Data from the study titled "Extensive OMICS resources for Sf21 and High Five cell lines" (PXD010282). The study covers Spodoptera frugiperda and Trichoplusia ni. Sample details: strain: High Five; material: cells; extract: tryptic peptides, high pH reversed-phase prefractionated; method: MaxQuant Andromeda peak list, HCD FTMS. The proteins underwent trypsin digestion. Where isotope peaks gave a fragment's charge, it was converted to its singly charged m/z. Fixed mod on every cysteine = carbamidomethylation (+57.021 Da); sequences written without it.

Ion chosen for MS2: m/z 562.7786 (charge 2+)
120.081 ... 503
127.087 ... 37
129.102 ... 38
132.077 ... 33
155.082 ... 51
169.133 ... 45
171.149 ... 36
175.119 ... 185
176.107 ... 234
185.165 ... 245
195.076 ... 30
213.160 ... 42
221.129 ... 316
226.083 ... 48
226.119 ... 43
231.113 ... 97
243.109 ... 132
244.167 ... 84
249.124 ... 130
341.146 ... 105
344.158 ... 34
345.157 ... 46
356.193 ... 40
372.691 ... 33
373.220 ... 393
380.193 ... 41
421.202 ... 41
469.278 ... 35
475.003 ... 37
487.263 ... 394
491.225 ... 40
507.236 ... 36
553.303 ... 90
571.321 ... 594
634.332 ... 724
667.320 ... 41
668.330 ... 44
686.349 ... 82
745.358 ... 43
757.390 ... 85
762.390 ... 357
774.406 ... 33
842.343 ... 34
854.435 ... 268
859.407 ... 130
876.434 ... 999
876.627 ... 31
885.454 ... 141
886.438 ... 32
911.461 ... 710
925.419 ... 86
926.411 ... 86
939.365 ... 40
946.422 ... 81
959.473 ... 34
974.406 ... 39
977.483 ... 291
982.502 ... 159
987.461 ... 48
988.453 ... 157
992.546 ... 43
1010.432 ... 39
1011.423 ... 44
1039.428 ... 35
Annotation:
- 175.119: y1 +R
- 373.220: y3 +PT
- 487.263: y4 +N
- 634.332: y5 +F
- 762.390: y6 +Q
- 876.434: y7 +N
- 977.483: y8 +T
- 249.124: b2 +FT
- 491.225: b4 +NQ
- 356.193: y3-NH3
- 745.358: y6-NH3
- 372.691: y6-H2O(2+)
- 859.407: y7-NH3
- 959.473: y8-H2O
- 231.113: b2-H2O
- 345.157: b3-H2O
- 221.129: a2
- 243.109: internal NQ
- 344.158: internal TNQ
- 120.081: imm F
Proposed sequence: FTNQFNPTR, probability 99%
Formula: C50H73N15O15; Explained intensity: 53%; Bonds covered: 7 of 8; Residues the ladder does not order: P7-T8